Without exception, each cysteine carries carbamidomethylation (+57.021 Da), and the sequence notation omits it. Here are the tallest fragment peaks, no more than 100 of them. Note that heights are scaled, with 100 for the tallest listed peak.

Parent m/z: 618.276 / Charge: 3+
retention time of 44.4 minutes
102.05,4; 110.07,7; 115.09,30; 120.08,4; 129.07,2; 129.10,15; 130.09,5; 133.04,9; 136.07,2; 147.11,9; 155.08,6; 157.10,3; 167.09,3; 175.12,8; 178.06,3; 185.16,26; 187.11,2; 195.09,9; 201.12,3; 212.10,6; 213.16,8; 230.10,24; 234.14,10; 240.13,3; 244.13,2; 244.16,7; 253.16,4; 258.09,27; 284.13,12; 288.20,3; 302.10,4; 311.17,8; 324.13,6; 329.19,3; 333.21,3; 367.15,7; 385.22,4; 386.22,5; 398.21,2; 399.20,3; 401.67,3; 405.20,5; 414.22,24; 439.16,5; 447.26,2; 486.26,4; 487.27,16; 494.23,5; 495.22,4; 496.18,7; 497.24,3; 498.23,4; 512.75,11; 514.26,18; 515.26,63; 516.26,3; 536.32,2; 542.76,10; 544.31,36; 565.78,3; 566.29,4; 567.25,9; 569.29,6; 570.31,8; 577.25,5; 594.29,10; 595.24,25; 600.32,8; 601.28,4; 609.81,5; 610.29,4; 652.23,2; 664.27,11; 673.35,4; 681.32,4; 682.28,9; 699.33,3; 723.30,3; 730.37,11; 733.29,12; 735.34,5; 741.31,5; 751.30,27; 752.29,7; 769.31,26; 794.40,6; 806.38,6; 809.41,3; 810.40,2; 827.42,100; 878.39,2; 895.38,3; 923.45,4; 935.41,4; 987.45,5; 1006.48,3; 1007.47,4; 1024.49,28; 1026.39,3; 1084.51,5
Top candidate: GHEDGVSSPCPGEPNVSK
Estimated confidence: very strong, 99%
PTMs: only the fixed ones
Elemental formula: C75H117N23O30S
Explained intensity: 58%
Cleavages seen: 16 of 17
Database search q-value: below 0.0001
Residues whose order the peaks leave open: G1-H2
Fragment ions:
- 102.05: imm(E)
- 110.07: imm(H)
- 129.10: y1-H2O
- 130.09: y1-NH3
- 133.04: imm(C(cam))
- 147.11: y1
- 155.08: PG internal
- 157.10: GV internal
- 167.09: a2
- 187.11: VS internal
- 195.09: b2
- 212.10: PN internal
- 230.10: PC-CO internal
- 234.14: y2
- 244.13: GVS internal
- 258.09: PC internal
- 284.13: PGE internal
- 302.10: EDG internal
- 311.17: PNV internal
- 324.13: b3
- 333.21: y3
- 398.21: PNVS internal
- 414.22: y8^2
- 439.16: b4
- 447.26: y4
- 494.23: y9^2
- 495.22: PGEPN internal
- 496.18: b5
- 542.76: y10^2
- 544.31: y5
- 567.25: a6
- 594.29: PGEPNV internal
- 595.24: b6
- 664.27: b7-H2O
- 673.35: y6
- 682.28: b7
- 699.33: y14-NH3^2
- 730.37: y7
- 741.31: a8
- 751.30: b8-H2O
- 752.29: b15-NH3^2
- 769.31: b8
- 809.41: y8-H2O
- 810.40: y8-NH3
- 827.42: y8
- 987.45: y9
- 1026.39: b10
- 1084.51: y10

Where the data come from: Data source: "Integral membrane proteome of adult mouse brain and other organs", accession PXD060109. Sample species: Mus musculus. The sample: genotype: wild type; material: bladder; extract: integral membrane fraction (carbonate-extracted); time: adult. The proteins were cleaved with trypsin.